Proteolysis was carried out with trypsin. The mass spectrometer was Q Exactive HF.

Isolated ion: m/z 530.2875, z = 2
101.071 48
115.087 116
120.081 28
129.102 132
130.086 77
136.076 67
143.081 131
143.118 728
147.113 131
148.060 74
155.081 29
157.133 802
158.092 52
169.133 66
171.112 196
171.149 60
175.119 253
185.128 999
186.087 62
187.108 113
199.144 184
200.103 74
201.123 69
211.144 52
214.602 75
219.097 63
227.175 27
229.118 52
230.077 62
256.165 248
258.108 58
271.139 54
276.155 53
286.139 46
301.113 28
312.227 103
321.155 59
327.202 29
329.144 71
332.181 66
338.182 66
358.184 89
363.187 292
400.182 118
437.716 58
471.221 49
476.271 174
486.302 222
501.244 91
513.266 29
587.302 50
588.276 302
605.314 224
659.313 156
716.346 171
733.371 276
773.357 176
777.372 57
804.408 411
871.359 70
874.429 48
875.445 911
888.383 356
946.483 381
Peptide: LAAAQELSEK (99%)
Molecular formula: C45H78N12O17
Intensity explained: 58%
Bond coverage: 9 of 9
Precursor neutral mass: 1058.560 Da
Fragment assignments: y1 147.113, y2 276.155, y3 363.187, y4 476.271, y5 605.314, y6 733.371, y7 804.408, y8 875.445, y9 946.483, b2 185.128, b3 256.165, b4 327.202, y1-18 129.102, y1-17 130.086, y5-18 587.302, y6-17 716.346, y6-18^2 358.184, a2 157.133, AA-28 internal 115.087, AA internal 143.081, AQ internal 200.103, LS internal 201.123, QE internal 258.108, AAQ internal 271.139, AQE internal 329.144, Imm-Q 101.071
Probably co-isolated: GIDNASYYR (2+, m/z 529.75): b2 171.112, y1 175.119, b3 286.139, y2 338.182, b4 400.182, b5 471.221, y3 501.244, y4 588.276, y5 659.313, y6 773.357, y7 888.383